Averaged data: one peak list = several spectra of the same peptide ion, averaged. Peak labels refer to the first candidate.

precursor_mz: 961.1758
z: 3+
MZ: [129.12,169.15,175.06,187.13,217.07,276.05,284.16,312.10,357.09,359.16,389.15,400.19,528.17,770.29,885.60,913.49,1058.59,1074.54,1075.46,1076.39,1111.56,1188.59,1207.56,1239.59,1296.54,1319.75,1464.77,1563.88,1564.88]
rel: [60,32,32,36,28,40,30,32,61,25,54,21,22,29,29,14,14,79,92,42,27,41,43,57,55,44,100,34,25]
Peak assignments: 276.05 is y2 +EK, 389.15 is y3 +I, 1074.54 is y10, 357.09 is b3 +LEN, 1239.59 is b11, 1296.54 is b12 +G, 1464.77 is b14 +PA, 1563.88 is b15 +V, 129.12 is y1-18, 1564.88 is b15 isotope
Peptide: LENLGYGHLLEGPAVIMNGNSTVIIEK
Chance of being right: 90%
Alternative assignments: none
PTMs: none; Molecular formula: C128H209N33O40S

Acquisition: Species of origin: Zea mays. Peptides were fragmented with HCD. Fragment tolerance: 0.5 m/z.